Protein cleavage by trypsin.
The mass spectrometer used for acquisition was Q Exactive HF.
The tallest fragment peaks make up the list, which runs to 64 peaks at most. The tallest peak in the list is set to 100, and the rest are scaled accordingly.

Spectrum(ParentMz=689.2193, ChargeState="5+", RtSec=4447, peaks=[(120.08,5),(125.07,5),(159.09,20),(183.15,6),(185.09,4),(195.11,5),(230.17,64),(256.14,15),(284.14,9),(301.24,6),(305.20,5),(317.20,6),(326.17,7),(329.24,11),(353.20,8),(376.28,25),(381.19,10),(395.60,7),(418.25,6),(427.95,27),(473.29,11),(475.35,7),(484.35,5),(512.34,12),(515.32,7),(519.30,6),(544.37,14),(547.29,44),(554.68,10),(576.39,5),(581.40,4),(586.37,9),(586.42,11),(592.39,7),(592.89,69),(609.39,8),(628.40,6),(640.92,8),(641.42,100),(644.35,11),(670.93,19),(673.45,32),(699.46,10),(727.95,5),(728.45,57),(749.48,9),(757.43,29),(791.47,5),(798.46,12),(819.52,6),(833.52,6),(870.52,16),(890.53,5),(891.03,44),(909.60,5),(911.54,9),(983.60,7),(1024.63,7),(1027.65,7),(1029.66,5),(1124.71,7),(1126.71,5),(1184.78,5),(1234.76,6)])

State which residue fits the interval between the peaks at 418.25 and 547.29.
Subtraction gives 129.04, which matches the residue mass of glutamate (E) (129.04).

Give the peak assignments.
376.28 [y1 +K[+229.1629]]; 475.35 [y2 +V]; 576.39 [y3 +T]; 673.45 [y4 +P]; 544.37 [y6^2+ +GK[+229.1629]]; 1184.78 [y7 +P]; 592.89 [y7^2+]; 395.60 [y7^3+]; 641.42 [y8^2+ +P]; 427.95 [y8^3+]; 554.68 [y11^3+ +PPW]; 317.20 [b1 +[+229.1629]-S]; 418.25 [b2 +T]; 547.29 [b3 +E]; 644.35 [b4 +P]; 757.43 [b5 +I]; 870.52 [b6 +L]; 983.60 [b7 +I]; 670.93 [b8^2+ +K[+229.1629]]; 728.45 [b9^2+ +D]; 833.52 [b11^2+ +PI]; 891.03 [b12^2+ +D]; 519.30 [a3]; 195.11 [int(PP)]; 256.14 [int(PW-CO)]; 284.14 [int(PW)]; 326.17 [int(DPI)]; 381.19 [int(PPW)]; 473.29 [int(K[+229.1629]D)]; 512.34 [int(PGK[+229.1629])]; 609.39 [int(PPGK[+229.1629])]; 699.46 [int(LIK[+229.1629]D)]; 909.60 [int(PILIK[+229.1629]D)]; 159.09 [W immonium]; 230.17 [whole tag]

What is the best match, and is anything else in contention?
[+229.1629]-STEPILIK[+229.1629]DPIDPPWPPGK[+229.1629]PTVK[+229.1629] - very high

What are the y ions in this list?
y1, y2, y3, y4, y6, y7, y8 and y11.